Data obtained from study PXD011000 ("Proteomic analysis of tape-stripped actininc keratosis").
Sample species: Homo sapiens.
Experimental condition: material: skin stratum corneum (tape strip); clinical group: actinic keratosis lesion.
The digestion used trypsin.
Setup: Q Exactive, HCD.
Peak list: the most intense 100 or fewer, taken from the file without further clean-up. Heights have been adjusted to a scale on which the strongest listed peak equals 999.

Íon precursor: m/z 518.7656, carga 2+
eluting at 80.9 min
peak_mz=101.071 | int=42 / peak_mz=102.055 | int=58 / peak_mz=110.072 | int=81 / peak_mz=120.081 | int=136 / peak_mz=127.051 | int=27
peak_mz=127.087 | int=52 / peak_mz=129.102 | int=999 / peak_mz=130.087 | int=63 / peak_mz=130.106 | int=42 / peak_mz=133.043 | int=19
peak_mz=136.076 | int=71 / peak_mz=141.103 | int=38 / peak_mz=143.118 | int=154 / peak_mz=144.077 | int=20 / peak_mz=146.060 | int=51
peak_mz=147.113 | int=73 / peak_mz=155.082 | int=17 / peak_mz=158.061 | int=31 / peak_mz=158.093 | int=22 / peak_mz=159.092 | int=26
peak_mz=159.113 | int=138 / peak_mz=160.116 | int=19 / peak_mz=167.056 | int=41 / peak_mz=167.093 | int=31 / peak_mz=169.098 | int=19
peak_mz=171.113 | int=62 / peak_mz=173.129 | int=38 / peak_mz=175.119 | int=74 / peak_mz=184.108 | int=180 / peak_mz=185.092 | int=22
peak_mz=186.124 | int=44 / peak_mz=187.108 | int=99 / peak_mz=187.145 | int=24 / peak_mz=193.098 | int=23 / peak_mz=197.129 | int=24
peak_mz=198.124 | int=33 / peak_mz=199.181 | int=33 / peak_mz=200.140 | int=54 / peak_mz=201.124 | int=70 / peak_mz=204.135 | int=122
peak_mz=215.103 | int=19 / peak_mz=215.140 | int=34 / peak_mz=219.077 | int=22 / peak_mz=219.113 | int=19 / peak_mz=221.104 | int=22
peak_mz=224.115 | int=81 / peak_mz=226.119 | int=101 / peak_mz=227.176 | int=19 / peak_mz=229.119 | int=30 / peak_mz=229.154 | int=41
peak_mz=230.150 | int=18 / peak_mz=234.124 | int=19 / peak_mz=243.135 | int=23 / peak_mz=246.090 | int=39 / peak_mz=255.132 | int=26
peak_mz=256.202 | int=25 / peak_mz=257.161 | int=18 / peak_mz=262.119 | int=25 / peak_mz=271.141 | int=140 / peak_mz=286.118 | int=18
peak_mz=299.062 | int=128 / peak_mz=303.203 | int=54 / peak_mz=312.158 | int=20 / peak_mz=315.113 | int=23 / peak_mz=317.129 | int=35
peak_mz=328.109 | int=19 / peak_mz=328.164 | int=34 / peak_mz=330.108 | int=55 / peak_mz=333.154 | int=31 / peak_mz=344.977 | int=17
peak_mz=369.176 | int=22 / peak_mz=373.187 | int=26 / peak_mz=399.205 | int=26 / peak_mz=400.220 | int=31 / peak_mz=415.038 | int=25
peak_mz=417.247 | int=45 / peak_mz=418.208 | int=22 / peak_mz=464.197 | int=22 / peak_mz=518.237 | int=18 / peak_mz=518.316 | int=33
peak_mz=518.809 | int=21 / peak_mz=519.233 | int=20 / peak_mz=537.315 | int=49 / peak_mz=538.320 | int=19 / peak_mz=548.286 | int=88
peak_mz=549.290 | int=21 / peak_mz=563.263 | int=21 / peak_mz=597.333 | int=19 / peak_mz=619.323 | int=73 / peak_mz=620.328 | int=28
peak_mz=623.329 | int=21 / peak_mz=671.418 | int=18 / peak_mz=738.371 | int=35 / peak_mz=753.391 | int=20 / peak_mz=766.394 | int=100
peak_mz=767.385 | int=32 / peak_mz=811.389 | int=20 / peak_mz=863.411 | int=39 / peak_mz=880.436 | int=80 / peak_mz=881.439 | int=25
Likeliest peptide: [Carbamidomethyl]-VNFAMNVGK
Probability: 0.90
PTMs: carbamidomethylation on the N-terminus
Chemical formula: C45H73N13O13S
Precursor error: -0.5 ppm
Intensity explained: 47%
Cleavages seen: 8 of 8
Protein match: Pyruvate kinase PKM (PKM, P14618)
Protein positions: 490-498
Neutral mass: 1035.517 Da
Residues the ladder does not order: none
Matched peaks:
- imm. F, 120.08
- a1, 129.10
- y1-NH3, 130.09
- a1 iso1, 130.11
- y1, 147.11
- y2-H2O, 186.12
- y2-NH3, 187.11
- y2, 204.14
- internal-FA, 219.11
- internal-NF-CO, 234.12
- internal-MN, 246.09
- internal-NF, 262.12
- b2, 271.14
- y3, 303.20
- internal-AMN, 317.13
- internal-NFA, 333.15
- y4-NH3, 400.22
- y4, 417.25
- b3, 418.21
- internal-NFAM, 464.20
- y5, 548.29
- y5 iso1, 549.29
- y6, 619.32
- y6 iso1, 620.33
- y7, 766.39
- y8-NH3, 863.41
- y8, 880.44
- y8 iso1, 881.44